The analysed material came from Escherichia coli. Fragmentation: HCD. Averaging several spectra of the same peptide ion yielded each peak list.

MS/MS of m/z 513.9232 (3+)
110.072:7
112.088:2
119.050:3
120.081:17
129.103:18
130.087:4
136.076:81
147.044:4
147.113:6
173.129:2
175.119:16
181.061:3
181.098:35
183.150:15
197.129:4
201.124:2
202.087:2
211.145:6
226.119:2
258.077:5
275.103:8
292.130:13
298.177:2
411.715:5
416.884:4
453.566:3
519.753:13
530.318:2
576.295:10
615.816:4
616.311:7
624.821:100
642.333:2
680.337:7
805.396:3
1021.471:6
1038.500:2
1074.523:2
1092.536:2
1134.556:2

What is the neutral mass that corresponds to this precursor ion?
The m/z less the proton mass (1.00728), all multiplied by 3, is 1538.748 Da.

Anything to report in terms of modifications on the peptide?
No modification to report.

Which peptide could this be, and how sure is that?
{"YQPLSEYEAQRR": "very high, 99%"}

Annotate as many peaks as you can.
{"112.088": "immonium R-NH3", "136.076": "immonium Y", "173.129": "int. LS-CO", "175.119": "y(1)+", "183.150": "int. PL-CO", "201.124": "int. LS", "211.145": "int. PL", "226.119": "int. QP", "275.103": "b(2)-NH3+", "292.130": "b(2)+", "298.177": "int. PLS", "411.715": "y(6)++", "416.884": "y(10)+++", "519.753": "y(8)++", "530.318": "y(4)+", "576.295": "y(9)++", "615.816": "y(10)-H2O++", "616.311": "y(10)-NH3++", "624.821": "y(10)++", "642.333": "y(5)-NH3+", "680.337": "y(11)-NH3++", "805.396": "y(6)-NH3+", "1021.471": "y(8)-NH3+", "1038.500": "y(8)+", "1134.556": "y(9)-NH3+"}